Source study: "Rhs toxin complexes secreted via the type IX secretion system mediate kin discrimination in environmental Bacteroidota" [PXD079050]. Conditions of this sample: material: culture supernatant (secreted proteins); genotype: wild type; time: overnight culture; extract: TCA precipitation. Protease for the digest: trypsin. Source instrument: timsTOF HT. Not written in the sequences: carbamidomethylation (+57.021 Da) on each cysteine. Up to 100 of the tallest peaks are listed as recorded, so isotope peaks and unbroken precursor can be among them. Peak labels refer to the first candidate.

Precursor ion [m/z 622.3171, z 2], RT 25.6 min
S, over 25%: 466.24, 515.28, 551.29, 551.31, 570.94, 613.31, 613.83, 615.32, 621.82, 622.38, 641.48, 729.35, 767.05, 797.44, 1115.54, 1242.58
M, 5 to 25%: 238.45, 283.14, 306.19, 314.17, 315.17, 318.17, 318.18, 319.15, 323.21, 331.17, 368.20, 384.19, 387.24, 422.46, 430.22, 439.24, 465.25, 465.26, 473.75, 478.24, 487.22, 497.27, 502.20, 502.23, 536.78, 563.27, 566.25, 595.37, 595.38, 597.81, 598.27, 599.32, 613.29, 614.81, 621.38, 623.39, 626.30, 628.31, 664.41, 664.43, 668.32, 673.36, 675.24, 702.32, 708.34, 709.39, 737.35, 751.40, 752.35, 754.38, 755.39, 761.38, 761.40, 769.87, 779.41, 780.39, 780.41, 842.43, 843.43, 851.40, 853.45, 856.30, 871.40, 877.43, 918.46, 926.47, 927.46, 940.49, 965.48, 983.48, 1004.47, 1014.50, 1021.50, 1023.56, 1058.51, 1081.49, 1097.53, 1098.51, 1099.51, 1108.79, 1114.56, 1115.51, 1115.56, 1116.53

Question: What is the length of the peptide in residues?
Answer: It has 11 residues.

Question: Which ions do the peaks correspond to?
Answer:
318.17 y3 +GNK
465.25 y4 +F
628.31 y5 +Y
729.35 y6 +T
842.43 y7 +I
1058.51 y9 +ES
1115.54 y10 +G
315.17 b3 +KGE
515.28 b5 +SI
779.41 b7 +TY
926.47 b8 +F
983.48 b9 +G
1097.53 b10 +N
1098.51 y10-NH3
384.19 b4-H2O
497.27 b5-H2O
761.38 b7-H2O
965.48 b9-H2O
751.40 a7
613.31 prec-H2O++
780.41 b7 M+1
927.46 b8 M+1

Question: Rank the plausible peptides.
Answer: KGESITYFGNK (secure)

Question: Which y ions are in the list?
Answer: y3, y4, y5, y6, y7, y9 and y10.

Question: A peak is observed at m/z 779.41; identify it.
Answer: It is b7 at m/z 779.41: the first 7 residues (KGESITY), charge 1+.

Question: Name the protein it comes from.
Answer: Aromatic hydrocarbon degradation protein (D1632_07930, A0A3M7LC37), residues 304 to 314; the same sequence is also encoded elsewhere (other genes: 1).